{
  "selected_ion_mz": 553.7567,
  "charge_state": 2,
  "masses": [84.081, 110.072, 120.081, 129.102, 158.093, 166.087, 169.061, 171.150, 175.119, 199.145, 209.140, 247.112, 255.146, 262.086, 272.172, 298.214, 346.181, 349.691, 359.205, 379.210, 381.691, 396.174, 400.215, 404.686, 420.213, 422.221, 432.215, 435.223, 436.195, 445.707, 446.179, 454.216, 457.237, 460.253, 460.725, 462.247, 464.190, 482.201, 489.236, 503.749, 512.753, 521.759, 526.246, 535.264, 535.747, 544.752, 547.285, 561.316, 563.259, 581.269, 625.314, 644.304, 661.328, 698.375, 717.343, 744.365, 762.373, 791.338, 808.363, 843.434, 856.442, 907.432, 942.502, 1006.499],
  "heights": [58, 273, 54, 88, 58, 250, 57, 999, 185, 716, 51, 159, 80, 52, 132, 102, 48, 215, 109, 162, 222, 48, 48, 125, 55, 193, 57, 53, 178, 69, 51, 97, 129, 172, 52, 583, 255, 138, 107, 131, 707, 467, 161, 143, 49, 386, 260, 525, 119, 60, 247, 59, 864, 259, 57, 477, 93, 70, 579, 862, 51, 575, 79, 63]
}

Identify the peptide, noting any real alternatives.
* EGGTHVM[Oxidation]GFR (99%)

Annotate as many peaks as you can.
110.072 (H immonium); 120.081 (F immonium); 158.093 (y1-NH3); 169.061 (b2-H2O); 175.119 (y1); 349.691 (y6-CH4SO 2+); 379.210 (y3); 381.691 (y6 2+); 400.215 (y7-CH4SO 2+); 432.215 (y7 2+); 457.237 (y9-CH4SO 2+); 460.725 (y8 2+); 462.247 (y4-CH4SO); 464.190 (b5-H2O); 482.201 (b5); 489.236 (y9 2+); 521.759 (precursor-CH4SO 2+); 526.246 (y4); 544.752 (precursor-H2O 2+); 561.316 (y5-CH4SO); 563.259 (b6-H2O); 581.269 (b6); 625.314 (y5); 698.375 (y6-CH4SO); 762.373 (y6); 856.442 (y8-CH4SO)

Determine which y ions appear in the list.
y1, y3, y4, y5, y6, y7, y8 and y9.